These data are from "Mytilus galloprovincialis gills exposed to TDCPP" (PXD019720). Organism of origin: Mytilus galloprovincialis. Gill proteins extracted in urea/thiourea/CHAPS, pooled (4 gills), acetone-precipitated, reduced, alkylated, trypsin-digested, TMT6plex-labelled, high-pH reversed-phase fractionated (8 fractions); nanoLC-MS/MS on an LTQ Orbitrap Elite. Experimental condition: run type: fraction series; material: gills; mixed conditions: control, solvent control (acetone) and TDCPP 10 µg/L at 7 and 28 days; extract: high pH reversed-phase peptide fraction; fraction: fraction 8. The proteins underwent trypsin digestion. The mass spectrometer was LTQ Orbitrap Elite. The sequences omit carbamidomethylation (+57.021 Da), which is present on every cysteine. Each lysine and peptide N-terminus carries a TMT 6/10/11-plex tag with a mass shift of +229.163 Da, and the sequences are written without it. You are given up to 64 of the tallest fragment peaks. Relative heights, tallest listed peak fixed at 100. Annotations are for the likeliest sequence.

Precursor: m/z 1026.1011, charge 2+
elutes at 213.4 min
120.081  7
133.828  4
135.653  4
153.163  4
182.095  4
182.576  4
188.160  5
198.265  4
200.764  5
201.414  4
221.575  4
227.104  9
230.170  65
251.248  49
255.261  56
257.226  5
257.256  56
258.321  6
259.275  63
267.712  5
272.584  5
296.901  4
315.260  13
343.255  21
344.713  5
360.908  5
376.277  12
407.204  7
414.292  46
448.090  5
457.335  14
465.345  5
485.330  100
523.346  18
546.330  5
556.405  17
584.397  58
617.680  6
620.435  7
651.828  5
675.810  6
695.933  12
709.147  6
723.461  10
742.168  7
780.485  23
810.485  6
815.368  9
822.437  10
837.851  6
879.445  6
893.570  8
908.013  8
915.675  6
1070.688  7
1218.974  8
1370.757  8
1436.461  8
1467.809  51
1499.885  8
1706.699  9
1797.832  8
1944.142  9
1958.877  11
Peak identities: 376.277 y1, 523.346 y2, 723.461 y4, 780.485 y5, 893.570 y6, 1370.757 y10, 1467.809 y11, 343.255 b1, 414.292 b2, 485.330 b3, 584.397 b4, 315.260 a1, 457.335 a3, 556.405 a4, 227.104 PE internal, 120.081 imm. F, 230.170 intact tag
Sequence: LAAVPEFSNLGSLFK
ID confidence: secure
Formula: C91[13C]8H157N19[15N]2O25
Theoretical neutral mass: 2050.1869 Da
Matched intensity: 49%
Cleavages seen: 10 of 14
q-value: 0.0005
From protein: Coatomer subunit gamma (MGAL_10B001934, A0A8B6BSR2)
Precursor neutral mass: 2050.188 Da
Residues whose order the peaks leave open: E6-N9, S12-L13